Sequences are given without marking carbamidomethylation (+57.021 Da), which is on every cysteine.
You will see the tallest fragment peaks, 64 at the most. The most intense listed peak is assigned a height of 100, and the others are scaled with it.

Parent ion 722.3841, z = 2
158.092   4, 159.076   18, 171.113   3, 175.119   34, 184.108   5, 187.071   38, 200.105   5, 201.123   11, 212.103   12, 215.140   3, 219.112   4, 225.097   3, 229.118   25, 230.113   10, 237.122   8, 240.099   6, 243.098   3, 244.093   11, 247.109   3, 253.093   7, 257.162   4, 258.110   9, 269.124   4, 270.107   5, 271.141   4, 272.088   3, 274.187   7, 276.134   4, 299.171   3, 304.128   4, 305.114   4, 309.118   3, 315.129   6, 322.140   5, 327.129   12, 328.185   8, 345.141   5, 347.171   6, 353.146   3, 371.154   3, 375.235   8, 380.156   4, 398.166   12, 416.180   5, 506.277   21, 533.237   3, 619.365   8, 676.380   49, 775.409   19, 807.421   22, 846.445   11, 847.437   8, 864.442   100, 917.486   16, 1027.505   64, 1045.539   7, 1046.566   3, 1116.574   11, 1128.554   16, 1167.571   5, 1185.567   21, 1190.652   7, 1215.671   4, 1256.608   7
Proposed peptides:
* VEVAQAAPQLFDR 99%
Mods: none | Formula: C64H102N18O20 | Precursor mass error: +1.3 ppm | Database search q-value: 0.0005 | Source protein: Acylphosphatase (acyP, Q1LIH0) | Protein positions: 76-88 | Protein's organism: Cupriavidus metallidurans
Explained peaks: {"175.119": "y1", "775.409": "y6", "846.445": "y7", "917.486": "y8", "1045.539": "y9", "1116.574": "y10", "229.118": "b2", "328.185": "b3", "158.092": "y1-NH3", "201.123": "a2", "271.141": "internal AQA", "299.171": "internal VAQ"}
Likely co-fragmented peptide: ADAGTYGMGIMTVR, 2+, precursor 721.84. Ions: b2 187.071, b3 258.110, y2 274.187, b4 315.129, y3 375.235, b5 416.180, y4 506.277, y6 676.380, y7 807.421, y8 864.442, y9 1027.505, y10 1128.554, y11 1185.567, y12 1256.608

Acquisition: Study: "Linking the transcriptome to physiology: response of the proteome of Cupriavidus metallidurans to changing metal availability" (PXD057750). The material is from Cupriavidus metallidurans CH34. Sample details: medium: Tris-buffered mineral salt medium with sodium gluconate. Enzyme used for proteolysis: trypsin. The fragmentation method was HCD, and the measurements were made on Orbitrap Exploris 480.